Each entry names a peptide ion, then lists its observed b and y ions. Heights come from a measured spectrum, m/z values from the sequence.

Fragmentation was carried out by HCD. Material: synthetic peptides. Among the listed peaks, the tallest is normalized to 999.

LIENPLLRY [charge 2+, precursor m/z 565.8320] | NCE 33
182.081 20 y1
227.175 240 b2
331.205 100 y5^2+
338.182 80 y2
356.218 60 b3
388.227 10 y6^2+
451.266 70 y3
470.261 20 b4
564.350 40 y4
567.314 10 b5
661.403 589 y5
775.446 400 y6
904.489 999 y7
1017.573 100 y8

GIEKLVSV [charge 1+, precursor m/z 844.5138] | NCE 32
171.113 160 b2
205.118 20 y2
300.155 160 b3
304.187 10 y3
428.250 210 b4
541.334 999 b5
545.366 120 y5
640.403 659 b6
674.408 50 y6
727.435 130 b7

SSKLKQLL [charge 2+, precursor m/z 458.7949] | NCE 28
132.102 449 y1
175.071 347 b2
245.186 449 y2
303.166 122 b3
336.706 245 b6^2+
371.763 632 y6^2+
373.245 122 y3
393.248 999 b7^2+
415.279 387 y7^2+
416.250 367 b4
501.340 367 y4
544.345 245 b5
614.424 550 y5
672.404 571 b6
742.519 367 y6
785.488 306 b7
829.551 61 y7

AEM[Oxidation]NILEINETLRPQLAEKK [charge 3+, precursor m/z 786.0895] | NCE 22
147.113 20 y1
201.087 70 b2
275.208 30 y2
348.122 80 b3
462.165 80 b4
485.296 10 y8^2+
575.249 330 b5
592.362 20 y10^2+
688.333 70 b6
713.904 110 y12^2+
770.446 180 y13^2+
772.393 30 b13^2+
813.483 20 y7
817.376 30 b7
834.968 310 y14^2+
891.510 999 y15^2+
930.460 30 b8
948.052 90 y16^2+
1005.073 210 y17^2+
1041.530 20 b18^2+
1078.591 90 y18^2+

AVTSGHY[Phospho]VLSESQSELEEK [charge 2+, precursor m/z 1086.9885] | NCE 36
147.113 140 y1
276.155 649 y2
405.198 320 y3
518.282 410 y4
553.273 609 b6
647.325 120 y5
734.357 360 y6
796.303 999 b7
895.371 749 b8
949.447 340 y8
1008.455 559 b9
1078.490 150 y9
1165.522 470 y10
1278.606 150 y11

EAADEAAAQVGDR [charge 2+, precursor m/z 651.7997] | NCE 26
175.119 110 y1
201.087 320 b2
272.124 130 b3
290.146 60 y2
347.167 480 y3
387.151 250 b4
446.236 350 y4
458.728 20 y9^2+
516.194 130 b5
551.760 50 y11^2+
574.294 400 y5
587.231 130 b6
645.331 879 y6
658.268 100 b7
716.369 999 y7
729.305 50 b8
787.406 729 y8
857.364 30 b9
916.448 270 y9
956.432 30 b10
1013.453 20 b11
1031.475 310 y10
1102.512 220 y11

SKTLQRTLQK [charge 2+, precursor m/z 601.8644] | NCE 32
147.113 168 y1
216.134 505 b2
275.171 101 y2
317.182 146 b3
494.301 135 y8^2+
528.812 157 b9^2+
558.348 135 y9^2+
645.404 123 y5
714.426 45 b6
773.463 247 y6
886.547 359 y7
928.557 236 b8
987.595 999 y8
1056.616 191 b9

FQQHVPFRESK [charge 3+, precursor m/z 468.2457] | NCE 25
147.113 30 y1
234.145 230 y2
271.130 80 b4^2+
276.134 370 b2
320.664 170 b5^2+
382.208 589 y6^2+
404.193 30 b3
431.743 160 y7^2+
500.272 360 y8^2+
541.252 320 b4
564.301 999 y9^2+
585.296 410 b9^2+
628.331 390 y10^2+
640.320 170 b5
666.357 30 y5
763.410 939 y6
862.478 120 y7
999.537 20 y8

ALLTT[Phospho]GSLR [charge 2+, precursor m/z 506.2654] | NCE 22
175.119 40 y1
185.128 490 b2
288.203 20 y2
298.213 190 b3
357.663 30 y6^2+
375.235 30 y3
399.260 80 b4
414.205 999 y7^2+
432.257 140 y4
470.747 140 y8^2+
613.271 110 y5
714.318 599 y6
827.402 759 y7

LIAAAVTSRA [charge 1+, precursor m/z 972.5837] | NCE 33
227.175 170 b2
246.156 150 y2
298.213 430 b3
333.188 250 y3
369.250 619 b4
434.236 160 y4
440.287 999 b5
533.304 120 y5
539.355 470 b6
604.341 120 y6
640.403 160 b7
675.378 120 y7
746.416 70 y8
883.536 739 b9

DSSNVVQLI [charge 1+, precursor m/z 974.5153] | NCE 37
132.102 180 y1
203.066 509 b2
245.186 90 y2
290.098 110 b3
404.141 609 b4
503.210 999 b5
602.278 80 b6

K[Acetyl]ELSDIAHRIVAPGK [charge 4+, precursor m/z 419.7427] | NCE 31
147.113 260 y1
151.097 20 y3^2+
204.134 240 y2
293.184 110 y8^3+
300.155 549 b2
301.187 849 y3
316.863 80 y9^3+
354.557 60 y10^3+
364.865 50 b9^3+
370.742 90 y7^2+
372.224 280 y4
402.559 20 b10^3+
413.239 300 b3
421.910 50 y12^3+
439.272 579 y8^2+
459.261 50 b12^3+
459.605 60 y13^3+
471.293 20 y5
474.791 999 y9^2+
500.271 70 b4
531.333 210 y10^2+
546.793 170 b9^2+
584.377 20 y6
588.846 190 y11^2+
603.336 90 b10^2+
615.298 430 b5
632.362 440 y12^2+
652.870 80 b11^2+
688.388 110 b12^2+
688.904 40 y13^2+
728.383 20 b6
740.478 60 y7
877.537 90 y8
948.574 20 y9

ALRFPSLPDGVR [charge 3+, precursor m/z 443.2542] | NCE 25
175.119 20 y1
272.148 999 y5^2+
293.179 20 b5^2+
328.690 30 y6^2+
331.209 210 y3
336.695 70 b6^2+
341.230 10 b3
393.237 60 b7^2+
446.236 170 y4
488.298 20 b4
543.289 889 y5
572.317 30 y10^2+
656.373 30 y6
672.383 310 b6
785.467 260 b7

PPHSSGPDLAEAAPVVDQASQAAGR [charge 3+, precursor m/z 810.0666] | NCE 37
175.119 110 y1
232.140 90 y2
303.178 70 y3
332.172 20 b3
374.215 90 y4
388.172 300 b8^2+
419.204 30 b4
444.714 420 b9^2+
480.233 330 b10^2+
502.273 60 y5
544.754 330 b11^2+
563.257 70 b6
580.273 140 b12^2+
589.305 240 y6
599.812 80 y12^2+
660.342 210 y7
775.337 480 b8
788.401 390 y8
888.421 410 b9
903.428 410 y9
920.447 20 b19^2+
959.458 300 b10
1002.496 480 y10
1088.501 190 b11
1101.565 110 y11
1159.538 130 b12
1198.617 999 y12
1230.575 290 b13
1269.655 80 y13
1340.692 30 y14
1426.696 20 b15